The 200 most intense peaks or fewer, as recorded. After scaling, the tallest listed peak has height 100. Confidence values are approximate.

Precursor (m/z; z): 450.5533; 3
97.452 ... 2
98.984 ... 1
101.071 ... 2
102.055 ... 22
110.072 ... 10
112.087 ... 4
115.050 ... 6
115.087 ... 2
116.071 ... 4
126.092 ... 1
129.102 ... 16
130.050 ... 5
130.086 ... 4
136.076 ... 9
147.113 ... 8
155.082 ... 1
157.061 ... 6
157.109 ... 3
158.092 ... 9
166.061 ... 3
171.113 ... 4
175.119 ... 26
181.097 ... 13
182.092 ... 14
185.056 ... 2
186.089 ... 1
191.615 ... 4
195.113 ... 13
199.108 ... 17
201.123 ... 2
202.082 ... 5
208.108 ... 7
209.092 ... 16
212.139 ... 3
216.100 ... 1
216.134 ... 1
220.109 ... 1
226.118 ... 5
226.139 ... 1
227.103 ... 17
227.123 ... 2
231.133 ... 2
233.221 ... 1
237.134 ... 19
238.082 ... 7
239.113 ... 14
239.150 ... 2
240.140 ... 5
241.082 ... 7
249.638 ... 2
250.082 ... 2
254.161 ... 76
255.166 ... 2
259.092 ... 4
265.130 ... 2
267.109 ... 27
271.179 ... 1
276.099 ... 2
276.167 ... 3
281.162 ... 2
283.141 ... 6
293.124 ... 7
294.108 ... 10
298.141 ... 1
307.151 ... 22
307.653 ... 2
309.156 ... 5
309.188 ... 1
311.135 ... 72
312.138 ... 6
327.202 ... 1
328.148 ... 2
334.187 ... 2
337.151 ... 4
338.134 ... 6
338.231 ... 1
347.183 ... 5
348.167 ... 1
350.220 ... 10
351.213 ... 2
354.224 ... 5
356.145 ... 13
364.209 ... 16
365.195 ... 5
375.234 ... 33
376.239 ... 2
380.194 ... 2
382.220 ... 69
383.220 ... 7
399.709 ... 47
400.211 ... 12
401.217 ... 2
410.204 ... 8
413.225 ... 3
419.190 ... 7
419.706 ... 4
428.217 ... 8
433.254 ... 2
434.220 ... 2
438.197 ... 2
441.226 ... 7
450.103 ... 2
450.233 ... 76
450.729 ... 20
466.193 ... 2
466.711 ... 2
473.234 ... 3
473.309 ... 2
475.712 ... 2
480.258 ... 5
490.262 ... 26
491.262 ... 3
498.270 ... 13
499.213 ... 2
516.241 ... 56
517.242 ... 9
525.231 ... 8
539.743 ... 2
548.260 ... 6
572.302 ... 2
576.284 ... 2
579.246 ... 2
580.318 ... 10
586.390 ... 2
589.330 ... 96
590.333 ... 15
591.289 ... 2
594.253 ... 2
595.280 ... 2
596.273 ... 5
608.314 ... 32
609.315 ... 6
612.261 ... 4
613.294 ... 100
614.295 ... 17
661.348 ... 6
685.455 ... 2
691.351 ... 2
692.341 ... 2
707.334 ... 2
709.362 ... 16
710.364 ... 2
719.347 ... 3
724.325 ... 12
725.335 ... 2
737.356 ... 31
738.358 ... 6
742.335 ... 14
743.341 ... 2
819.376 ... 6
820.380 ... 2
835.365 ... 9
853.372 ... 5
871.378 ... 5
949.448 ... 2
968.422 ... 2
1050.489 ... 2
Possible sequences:
1) RPQPEEPPRED (prob. 99%)
PTMs: none
Calculated monoisotopic mass: 1348.6371 Da
Intensity explained: 41%
Bond coverage: 7 of 10
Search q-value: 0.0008
Residues the ladder does not order: R1-P2, R9-D11
Interpreted peaks: y5 613.294; b2 254.161; b3 382.220; y4 516.241; b5 608.314; b6 737.356; y5^2 307.151; imm(E) 102.055; b2-17 237.134; y5 isotope 614.295; a6 709.362; b3-18 364.209; y6 742.335; int. PEE 356.145; y6-18 724.325; a5 580.318; y4 isotope 517.242; b3 isotope 383.220; y3 419.190; int. PEE-18 338.134; b6 isotope 738.358; b5 isotope 609.315; a3 354.224; b3-17 365.195; int. EPPR 480.258; b4^2 240.140; y7-18 853.372; y7 871.378; imm(R-17) 112.087; b3^2 191.615; b6-18 719.347; int. PPR 351.213; y5^2 isotope 307.653; b2 isotope 255.166; y5-18 595.280; y6 isotope 743.341; y4-17 499.213; a6 isotope 710.364; b4-18^2 231.133; b5-17 591.289; y8-18^2 475.712; imm(Q) 101.071; y9-18^2 539.743; y5-18^2 298.141

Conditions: Enzyme: trypsin. Instrument used: Q Exactive Plus.